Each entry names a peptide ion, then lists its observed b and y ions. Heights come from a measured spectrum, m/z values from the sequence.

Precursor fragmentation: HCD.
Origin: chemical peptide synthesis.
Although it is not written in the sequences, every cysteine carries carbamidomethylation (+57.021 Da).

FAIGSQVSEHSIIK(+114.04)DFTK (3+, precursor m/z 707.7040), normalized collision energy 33
895.458:999(y15++) 219.113:769(b2) 952.000:460(y16++) 147.113:300(y1) 752.394:300(y5) 865.478:260(y6) 1065.594:240(y8) 759.402:230(y12++) 987.518:210(y17++) 1418.727:200(y11)
866.947:190(y14++) 1202.653:190(y9) 395.229:160(y3) 510.256:160(y4) 709.867:140(y11++) 248.160:130(y2) 988.000:110(b17++) 823.431:80(y13++) 919.452:70(b9) 332.197:60(b3)

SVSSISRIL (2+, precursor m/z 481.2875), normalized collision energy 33
775.467:999(y7) 488.319:220(y4) 187.108:210(b2) 688.435:170(y6) 601.403:110(y5) 274.140:20(b3) 401.287:20(y3)

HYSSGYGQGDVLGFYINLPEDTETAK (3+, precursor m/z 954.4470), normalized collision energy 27
890.410:999(y8) 1117.537:350(y10) 1151.475:200(b11) 1230.621:190(y11) 986.465:180(b18++) 1052.407:160(b10) 1003.494:150(y9) 1321.581:150(b13) 445.709:140(y8++) 1468.649:140(b14)
661.294:130(b13++) 734.828:130(b14++) 1322.596:120(b24++) 1264.559:110(b12) 1393.685:110(y12) 695.278:80(b6) 1631.713:80(b15) 576.241:70(b11++) 816.360:70(b15++) 880.358:60(b8)
526.707:50(b10++) 549.288:50(y5) 1597.774:50(y14) 301.130:40(b2) 632.783:40(b12++) 664.315:40(y6) 319.198:30(y3) 502.251:30(y9++) 752.300:30(b7) 793.357:30(y7)
147.113:20(y1) 218.150:20(y2) 388.162:20(b3) 440.683:20(b8++) 448.240:20(y4) 1744.797:20(b16) 376.654:10(b7++) 532.215:10(b5) 1099.513:10(b20++) 1540.753:10(y13)
1858.839:10(b17)

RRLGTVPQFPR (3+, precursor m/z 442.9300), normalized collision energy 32
644.352:999(y5) 454.775:450(b8++) 322.679:430(y5++) 547.299:280(y4) 419.240:210(y3) 528.309:180(b9++) 175.119:170(y1) 342.219:170(b6++) 292.685:160(b5++) 585.841:140(y10++)
272.172:110(y2) 157.108:70(b2++) 743.420:60(y6) 390.746:50(b7++) 683.431:50(b6) 576.835:30(b10++) 901.489:30(y8) 908.542:30(b8) 1014.573:30(y9) 242.161:20(b4++)
584.363:20(b5) 313.210:10(b2) 844.468:10(y7)

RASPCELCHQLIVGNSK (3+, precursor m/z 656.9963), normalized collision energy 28
620.271:999(b10++) 676.814:709(b11++) 733.356:539(b12++) 730.446:370(y7) 556.242:270(b9++) 498.285:250(y9++) 504.278:250(y5) 974.418:250(b8) 617.362:240(y6) 782.890:240(b13++)
405.209:230(y4) 858.504:230(y8) 701.304:210(b6) 814.388:200(b7) 234.145:190(y2) 868.422:150(b15++) 995.563:150(y9) 147.113:120(y1) 634.843:120(y11++) 811.401:100(b14++)
911.938:100(b16++) 1111.477:100(b9) 578.301:80(y10++) 871.422:80(y15++) 348.188:40(y3) 407.697:40(b7++) 572.261:40(b5) 1155.594:40(y10) 315.178:30(b3) 827.906:30(y14++)

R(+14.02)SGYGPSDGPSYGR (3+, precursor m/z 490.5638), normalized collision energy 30
535.262:999(b5) 579.289:400(y5) 636.310:380(y6) 482.236:280(y4) 290.148:260(y5++) 478.241:200(b4) 751.337:190(y7) 838.369:170(y8) 834.374:150(b8) 395.204:140(y3)
468.215:70(y9++) 719.347:70(b7) 891.396:70(b9) 232.140:60(y2) 315.178:40(b3) 175.119:30(y1) 318.659:30(y6++) 360.177:30(b7++)

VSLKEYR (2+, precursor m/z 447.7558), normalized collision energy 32
398.222:999(y6++) 595.320:639(y4) 338.182:470(y2) 467.225:460(y3) 795.436:340(y6) 354.706:310(y5++) 708.404:310(y5) 298.164:260(y4++) 187.108:200(b2) 175.119:110(y1)
557.329:30(b5)

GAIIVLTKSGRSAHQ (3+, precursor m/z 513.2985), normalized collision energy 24
592.331:999(y11++) 648.873:932(y12++) 542.797:466(y10++) 242.150:333(b3) 696.410:266(b14++) 705.415:266(y13++) 486.254:200(y9++) 147.076:133(y1) 355.234:133(b4) 454.302:67(b5)

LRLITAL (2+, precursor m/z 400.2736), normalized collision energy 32
132.102:999(y1) 597.408:599(b5) 668.445:589(b6) 203.139:300(y2) 496.361:300(b4) 270.192:190(b2) 383.277:190(b3) 299.208:40(b5++) 334.726:20(b6++) 686.456:20(y6)
304.187:10(y3)

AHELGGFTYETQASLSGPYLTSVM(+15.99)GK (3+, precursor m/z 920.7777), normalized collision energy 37
338.146:999(b3) 209.103:879(b2) 351.170:629(y3) 813.389:619(b8) 638.318:609(y6) 537.270:509(y5) 712.341:500(b7) 451.230:370(b4) 1105.495:360(b10) 751.402:320(y7)
204.134:300(y2) 976.452:300(b9) 565.273:290(b6) 1155.571:280(y11) 450.238:250(y4) 1068.539:240(y10) 508.251:200(b5) 147.113:190(y1) 1011.518:180(y9) 603.775:130(b11++)
1206.543:110(b11) 506.263:100(y9++) 553.251:100(b10++) 407.198:90(b8++) 914.465:90(y8) 1355.688:80(y13) 226.119:50(b4++) 1268.656:50(y12) 1492.670:50(b14) 803.381:40(b15++)
1334.601:40(b12) 1405.638:40(b13) 703.323:30(b13++)